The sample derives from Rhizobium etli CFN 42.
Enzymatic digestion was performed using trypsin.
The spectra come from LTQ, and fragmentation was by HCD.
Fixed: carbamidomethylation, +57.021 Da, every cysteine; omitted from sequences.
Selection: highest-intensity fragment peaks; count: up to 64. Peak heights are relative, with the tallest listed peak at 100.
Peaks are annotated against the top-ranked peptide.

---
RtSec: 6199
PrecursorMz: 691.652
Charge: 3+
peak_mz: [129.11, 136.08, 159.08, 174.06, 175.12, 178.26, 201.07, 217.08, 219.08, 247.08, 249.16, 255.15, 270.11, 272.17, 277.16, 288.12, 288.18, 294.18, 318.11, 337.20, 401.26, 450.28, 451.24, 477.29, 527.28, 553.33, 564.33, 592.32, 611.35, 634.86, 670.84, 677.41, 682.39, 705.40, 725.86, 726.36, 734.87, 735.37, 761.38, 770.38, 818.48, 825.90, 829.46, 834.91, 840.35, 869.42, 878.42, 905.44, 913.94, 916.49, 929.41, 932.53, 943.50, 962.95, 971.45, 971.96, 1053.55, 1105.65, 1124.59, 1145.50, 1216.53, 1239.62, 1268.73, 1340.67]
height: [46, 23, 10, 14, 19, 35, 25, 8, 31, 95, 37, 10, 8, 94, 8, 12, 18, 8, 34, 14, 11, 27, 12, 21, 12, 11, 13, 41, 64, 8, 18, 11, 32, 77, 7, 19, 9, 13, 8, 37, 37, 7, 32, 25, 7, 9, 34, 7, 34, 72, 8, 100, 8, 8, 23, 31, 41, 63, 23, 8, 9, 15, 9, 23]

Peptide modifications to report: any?
Negative.

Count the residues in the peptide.
Residue count: 19.

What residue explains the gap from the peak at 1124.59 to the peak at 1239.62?
With a residue mass of 115.03, aspartate (D) matches the gap of 115.03.

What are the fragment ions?
ion	m/z
int(AS)	159.08
y1	175.12
int(SE)	217.08
a2	219.08
b2	247.08
y2-NH3	255.15
int(ASE-H2O)	270.11
y2	272.17
int(ASE)	288.12
b3	318.11
y9 2+	527.28
y5	611.35
y12 2+	670.84
y6	682.39
y13-H2O 2+	725.86
y13-NH3 2+	726.36
y13 2+	734.87
y13 2+ M+1	735.37
y14-H2O 2+	761.38
y14 2+	770.38
y15-H2O 2+	825.90
y7	829.46
y15 2+	834.91
y16-H2O 2+	869.42
y16 2+	878.42
y17 2+	913.94
y8	916.49
y18-NH3 2+	962.95
y18 2+	971.45
y18 2+ M+1	971.96
y9	1053.55
y10	1124.59
y11	1239.62
y12	1340.67

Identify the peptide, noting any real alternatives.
{"MDASEAQTDAHSFAPLEPR": 0.99}

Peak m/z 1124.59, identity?
m/z 1124.59 is labelled y10, which refers to the last 10 residues (AHSFAPLEPR), charge 1+.

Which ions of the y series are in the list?
y1, y2, y5, y6, y7, y8, y9, y10, y11, y12, y13, y14, y15, y16, y17 and y18.

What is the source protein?
Catalase-peroxidase (katG, Q2JZT8), residues 559 to 577.